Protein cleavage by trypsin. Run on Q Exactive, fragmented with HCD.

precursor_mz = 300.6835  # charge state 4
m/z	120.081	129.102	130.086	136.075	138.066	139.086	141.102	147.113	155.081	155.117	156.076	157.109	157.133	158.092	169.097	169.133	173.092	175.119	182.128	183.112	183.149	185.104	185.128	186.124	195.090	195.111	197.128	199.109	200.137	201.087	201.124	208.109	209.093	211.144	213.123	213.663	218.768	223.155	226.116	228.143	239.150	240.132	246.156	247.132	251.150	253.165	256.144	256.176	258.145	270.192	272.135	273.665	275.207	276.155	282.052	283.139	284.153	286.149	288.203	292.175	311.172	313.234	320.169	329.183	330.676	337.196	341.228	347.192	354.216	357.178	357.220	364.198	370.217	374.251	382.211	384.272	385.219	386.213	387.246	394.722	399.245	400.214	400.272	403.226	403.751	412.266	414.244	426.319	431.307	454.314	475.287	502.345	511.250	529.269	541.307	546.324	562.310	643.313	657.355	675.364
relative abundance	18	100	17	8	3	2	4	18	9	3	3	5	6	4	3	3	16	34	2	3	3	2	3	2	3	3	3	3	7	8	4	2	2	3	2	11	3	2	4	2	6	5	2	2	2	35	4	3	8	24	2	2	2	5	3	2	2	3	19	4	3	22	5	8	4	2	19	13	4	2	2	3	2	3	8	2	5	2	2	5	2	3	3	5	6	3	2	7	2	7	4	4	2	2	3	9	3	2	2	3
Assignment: LRALAEAKAEK
ID confidence: 99%
Runners-up: none
Modifications: none; Elemental formula: C52H94N16O16; Calculated monoisotopic mass: 1198.7034 Da; Mass error: +1.3 ppm; Matched intensity: 47%; Bond coverage: 9 of 10; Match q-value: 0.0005; Observed mass: 1198.705 Da; Stretches of unproven order: L1-R2
Assigned peaks: 129.102 -> y1-H2O | 130.086 -> y1-NH3 | 147.113 -> y1 | 253.165 -> b2-NH3 | 258.145 -> y2-H2O | 270.192 -> b2 | 273.665 -> y5++ | 276.155 -> y2 | 313.234 -> a3 | 329.183 -> y3-H2O | 341.228 -> b3 | 347.192 -> y3 | 354.216 -> b7-H2O++ | 412.266 -> int. RALA | 426.319 -> a4 | 454.314 -> b4 | 475.287 -> y4 | 546.324 -> y5 | 657.355 -> y6-H2O | 675.364 -> y6